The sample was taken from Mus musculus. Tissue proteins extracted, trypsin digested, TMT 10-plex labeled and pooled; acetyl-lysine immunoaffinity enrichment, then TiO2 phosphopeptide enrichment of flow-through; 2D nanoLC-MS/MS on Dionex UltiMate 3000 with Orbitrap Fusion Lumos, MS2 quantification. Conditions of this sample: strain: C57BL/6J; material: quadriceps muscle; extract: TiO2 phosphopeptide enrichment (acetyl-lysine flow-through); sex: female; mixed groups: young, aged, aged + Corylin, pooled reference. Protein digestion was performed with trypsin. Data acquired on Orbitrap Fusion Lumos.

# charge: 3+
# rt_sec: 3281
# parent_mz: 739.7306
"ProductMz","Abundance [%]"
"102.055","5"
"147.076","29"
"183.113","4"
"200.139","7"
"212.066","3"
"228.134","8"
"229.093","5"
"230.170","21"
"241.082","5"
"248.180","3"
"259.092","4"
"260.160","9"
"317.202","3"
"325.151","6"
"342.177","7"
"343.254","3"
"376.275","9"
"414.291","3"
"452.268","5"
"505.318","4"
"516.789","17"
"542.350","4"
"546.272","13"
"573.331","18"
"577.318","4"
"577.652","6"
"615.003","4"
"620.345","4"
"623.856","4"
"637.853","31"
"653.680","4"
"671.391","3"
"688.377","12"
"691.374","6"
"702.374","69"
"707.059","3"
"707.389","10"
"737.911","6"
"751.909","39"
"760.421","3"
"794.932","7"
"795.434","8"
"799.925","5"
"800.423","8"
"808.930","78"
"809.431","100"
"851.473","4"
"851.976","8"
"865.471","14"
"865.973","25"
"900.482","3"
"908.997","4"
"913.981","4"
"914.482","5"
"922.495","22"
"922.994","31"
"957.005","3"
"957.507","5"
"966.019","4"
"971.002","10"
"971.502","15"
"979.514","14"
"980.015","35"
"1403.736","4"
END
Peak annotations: 147.076 y1; 260.160 y2; 317.202 b1; 546.272 b3; 452.268 b4++; 516.789 b5++; 573.331 b6++; 637.853 b7++; 1403.736 b8; 702.374 b8++; 751.909 b9++; 808.930 b10++; 865.471 b11++; 922.495 b12++; 979.514 b13++; 799.925 b10-H2O++; 800.423 b10-NH3++; 913.981 b12-NH3++; 971.002 b13-NH3++; 200.139 NL-CO internal; 228.134 NL internal; 229.093 NN internal; 241.082 EE-H2O internal; 259.092 EE internal; 342.177 NLN internal; 102.055 imm. E; 230.170 tag ion; 809.431 b10++ M+1; 865.973 b11++ M+1; 914.482 b12-NH3++ M+1; 922.994 b12++ M+1; 971.502 b13-NH3++ M+1
Candidate: (+229.16)-SNDK(+229.16)ELEEVNLNNIQ
Confidence in the match: firm, 99%
PTMs: a TMT 6/10/11-plex tag on the N-terminus and a TMT 6/10/11-plex tag on K4 | Monoisotopic mass: 2216.1690 Da | Precursor mass error: +0.4 ppm | Intensity explained: 77% | Bond coverage: 13 of 14 | Source protein: Tropomodulin-4 (Tmod4, Q9JLH8) | Protein positions: 192-206 | Organism: Mus musculus | Precursor neutral mass: 2216.170 Da